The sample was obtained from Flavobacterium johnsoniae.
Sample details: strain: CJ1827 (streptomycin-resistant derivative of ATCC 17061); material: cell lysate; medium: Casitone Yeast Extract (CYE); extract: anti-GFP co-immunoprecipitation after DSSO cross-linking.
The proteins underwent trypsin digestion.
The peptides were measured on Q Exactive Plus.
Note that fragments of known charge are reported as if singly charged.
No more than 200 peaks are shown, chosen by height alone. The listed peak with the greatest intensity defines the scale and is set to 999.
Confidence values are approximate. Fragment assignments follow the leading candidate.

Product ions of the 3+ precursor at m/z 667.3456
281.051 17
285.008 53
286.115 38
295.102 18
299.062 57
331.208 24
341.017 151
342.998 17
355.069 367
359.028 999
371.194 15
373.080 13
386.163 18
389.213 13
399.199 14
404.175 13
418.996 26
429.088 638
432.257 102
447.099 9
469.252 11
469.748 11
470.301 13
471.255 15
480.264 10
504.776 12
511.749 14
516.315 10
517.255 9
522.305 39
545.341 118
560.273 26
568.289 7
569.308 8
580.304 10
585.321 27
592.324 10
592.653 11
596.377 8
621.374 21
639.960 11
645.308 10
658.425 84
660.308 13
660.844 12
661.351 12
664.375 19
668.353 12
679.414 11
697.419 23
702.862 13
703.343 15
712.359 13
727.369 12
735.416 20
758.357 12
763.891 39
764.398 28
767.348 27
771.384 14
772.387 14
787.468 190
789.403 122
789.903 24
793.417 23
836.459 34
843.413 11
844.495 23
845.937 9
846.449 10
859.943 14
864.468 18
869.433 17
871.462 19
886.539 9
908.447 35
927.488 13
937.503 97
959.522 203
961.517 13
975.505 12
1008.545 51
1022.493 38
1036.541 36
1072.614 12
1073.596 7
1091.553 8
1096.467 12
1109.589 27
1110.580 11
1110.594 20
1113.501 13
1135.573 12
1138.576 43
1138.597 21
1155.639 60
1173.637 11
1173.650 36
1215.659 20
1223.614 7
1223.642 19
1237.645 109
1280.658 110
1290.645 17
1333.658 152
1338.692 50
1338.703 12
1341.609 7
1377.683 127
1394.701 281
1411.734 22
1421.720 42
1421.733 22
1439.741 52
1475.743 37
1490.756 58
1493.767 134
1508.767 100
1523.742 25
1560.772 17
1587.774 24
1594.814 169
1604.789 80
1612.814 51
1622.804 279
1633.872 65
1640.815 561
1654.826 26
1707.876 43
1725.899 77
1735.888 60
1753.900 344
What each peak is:
b14+	1640.82
b15+	1753.90
b14-H2O+	1622.80
b10+	1237.65
b13-H2O+	1508.77
a15+	1725.90
b15-H2O+	1735.89
b12+	1439.74
a14+	1612.81
b11+	1338.69
b9+	1138.58
b13++	763.89
b13++ iso1	764.40
b5+	585.32
b12-H2O+	1421.73
internal TTSN	404.18
b4+	470.30
b11-H2O++ iso1	661.35
b11-H2O++	660.84
b8+	975.51
a9+	1110.58
y6-NH3+	645.31
Possible peptides:
#1 KIEVDKDFYVTTSNIVE, probability 0.99
Elemental formula: C90H142N20O31
Monoisotopic mass: 1999.0150 Da
Precursor error: -0.0 ppm
Backbone bonds with an ion: 10 of 16
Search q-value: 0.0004